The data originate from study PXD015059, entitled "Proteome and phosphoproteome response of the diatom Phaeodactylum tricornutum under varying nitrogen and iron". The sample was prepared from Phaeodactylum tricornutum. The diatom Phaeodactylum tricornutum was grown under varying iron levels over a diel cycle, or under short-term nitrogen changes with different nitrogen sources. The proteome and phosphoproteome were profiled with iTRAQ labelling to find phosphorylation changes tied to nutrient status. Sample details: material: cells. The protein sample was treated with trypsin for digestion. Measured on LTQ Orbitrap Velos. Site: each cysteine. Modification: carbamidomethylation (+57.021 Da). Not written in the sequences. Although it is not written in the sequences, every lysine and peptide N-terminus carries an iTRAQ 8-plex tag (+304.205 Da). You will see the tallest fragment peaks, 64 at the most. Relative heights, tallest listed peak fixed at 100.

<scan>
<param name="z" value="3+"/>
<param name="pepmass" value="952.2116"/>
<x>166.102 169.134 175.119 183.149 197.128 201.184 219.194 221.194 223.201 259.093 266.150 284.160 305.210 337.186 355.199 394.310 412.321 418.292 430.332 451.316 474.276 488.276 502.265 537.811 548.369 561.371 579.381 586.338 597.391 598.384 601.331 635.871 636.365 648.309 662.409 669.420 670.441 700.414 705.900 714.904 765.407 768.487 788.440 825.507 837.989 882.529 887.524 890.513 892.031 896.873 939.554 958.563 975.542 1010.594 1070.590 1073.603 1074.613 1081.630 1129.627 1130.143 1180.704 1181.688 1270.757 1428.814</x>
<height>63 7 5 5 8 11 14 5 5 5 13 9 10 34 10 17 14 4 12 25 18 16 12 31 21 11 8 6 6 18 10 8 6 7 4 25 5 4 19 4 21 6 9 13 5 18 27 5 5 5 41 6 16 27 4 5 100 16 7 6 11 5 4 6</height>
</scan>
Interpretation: IQ(deam)AM(ox)PIVPVSAFVVAAGGGVAFK
How sure: fairly confident
Other possibilities: none
PTMs: deamidation on Q2 and oxidation on M4 | Calculated monoisotopic mass: 2853.6288 Da | Mass error: -5.5 ppm | Backbone bonds with an ion: 15 of 22 | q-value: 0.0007 | Protein's organism: Phaeodactylum tricornutum | Observed mass: 2853.613 Da | Order not shown by the fragments: Q2-M4, P5-I6, P8-A11, F12-V13
What each peak is:
* 266.150 = PVS-H2O internal
* 284.160 = PVS internal
* 305.210 = tag ion
* 355.199 = PVSA internal
* 418.292 = b1+
* 451.316 = y1+
* 502.265 = PVSAF internal
* 598.384 = y2+
* 601.331 = PVSAFV internal
* 669.420 = y3+
* 765.407 = b4+
* 768.487 = y4+
* 825.507 = y5+
* 882.529 = y6+
* 939.554 = y7+
* 975.542 = b6+
* 1010.594 = y8+
* 1074.613 = b7+
* 1081.630 = y9+
* 1180.704 = y10+
* 1428.814 = b11+